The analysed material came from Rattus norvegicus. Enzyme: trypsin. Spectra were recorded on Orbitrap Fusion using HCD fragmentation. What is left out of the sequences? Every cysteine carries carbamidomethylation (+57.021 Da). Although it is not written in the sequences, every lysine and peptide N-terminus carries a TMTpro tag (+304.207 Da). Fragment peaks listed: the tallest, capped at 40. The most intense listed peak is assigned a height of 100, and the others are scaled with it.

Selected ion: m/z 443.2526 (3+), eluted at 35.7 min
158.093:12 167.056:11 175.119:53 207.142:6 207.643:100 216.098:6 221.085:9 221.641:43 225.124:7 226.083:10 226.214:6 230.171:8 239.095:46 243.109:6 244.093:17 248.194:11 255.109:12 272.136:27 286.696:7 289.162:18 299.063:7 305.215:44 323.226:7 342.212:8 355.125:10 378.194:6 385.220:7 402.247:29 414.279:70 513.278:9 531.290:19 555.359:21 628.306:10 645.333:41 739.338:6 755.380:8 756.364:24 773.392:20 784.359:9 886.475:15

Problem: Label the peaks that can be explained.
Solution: 158.093 [y1-NH3], 175.119 [y1], 216.098 [internal NE-CO], 221.641 [b1 2+], 226.083 [internal NE-H2O], 243.109 [internal QN], 244.093 [internal NE], 272.136 [y2-NH3], 289.162 [y2], 305.215 [tag ion], 342.212 [b3 2+], 378.194 [y6-H2O 2+], 385.220 [y3-NH3], 402.247 [y3], 414.279 [a1], 513.278 [y4-H2O], 531.290 [y4], 555.359 [b2], 628.306 [y5-NH3], 645.333 [y5], 755.380 [y6-H2O], 756.364 [y6-NH3], 773.392 [y6], 886.475 [y7]

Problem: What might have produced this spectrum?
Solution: HLQNEINR
ID confidence: 99%
Alternatives: n/a